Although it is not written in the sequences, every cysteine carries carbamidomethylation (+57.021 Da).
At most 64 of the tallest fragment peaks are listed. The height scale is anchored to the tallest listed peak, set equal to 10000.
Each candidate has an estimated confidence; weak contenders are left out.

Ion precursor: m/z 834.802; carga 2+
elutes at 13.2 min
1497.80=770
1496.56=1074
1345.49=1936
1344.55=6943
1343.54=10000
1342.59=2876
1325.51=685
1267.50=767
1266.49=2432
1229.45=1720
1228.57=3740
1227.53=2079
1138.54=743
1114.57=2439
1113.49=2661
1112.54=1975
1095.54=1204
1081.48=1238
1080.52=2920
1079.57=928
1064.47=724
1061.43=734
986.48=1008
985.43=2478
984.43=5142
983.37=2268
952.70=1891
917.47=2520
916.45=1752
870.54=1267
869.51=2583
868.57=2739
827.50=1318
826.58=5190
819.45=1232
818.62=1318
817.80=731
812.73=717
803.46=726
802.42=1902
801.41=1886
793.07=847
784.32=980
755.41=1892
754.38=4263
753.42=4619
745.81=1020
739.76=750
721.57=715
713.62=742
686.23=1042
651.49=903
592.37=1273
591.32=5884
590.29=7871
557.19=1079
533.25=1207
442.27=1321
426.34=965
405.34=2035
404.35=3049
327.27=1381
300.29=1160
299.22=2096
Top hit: YYDDEDDYGEGGDR
Assignment confidence: secure
Modifications: none; Monoisotopic mass: 1667.5860 Da; Matched intensity: 32%; Cleavages seen: 9 of 13; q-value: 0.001; Protein match: Probable eukaryotic initiation factor 4A (LINJ_35_3150, A4IBK1); Precursor neutral mass: 1667.589 Da
Assignments: [(590.29, "y6"), (753.42, "y7"), (404.35, "y4"), (1342.59, "y12"), (868.57, "y8"), (983.37, "y9"), (299.22, "a2"), (1227.53, "y11"), (1112.54, "y10"), (801.41, "b6"), (916.45, "b7"), (327.27, "b2"), (442.27, "b3"), (533.25, "y5"), (1095.54, "y10-NH3"), (557.19, "b4 or y10++"), (686.23, "b5"), (784.32, "b6-NH3"), (1079.57, "b8"), (1061.43, "b8-H2O"), (1325.51, "y12-NH3")]

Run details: The biological material was derived from Leishmania infantum. Conditions of this sample: material: promastigote cells; genotype: parental Cas9 T7 (untagged control); treatment: anti-myc pull-down, no bait (control); extract: anti-myc immunoprecipitate, on-bead tryptic digest. The digesting enzyme was trypsin. Instrument: LTQ Orbitrap Velos, CID. Fragment m/z values are accurate only to about 0.5.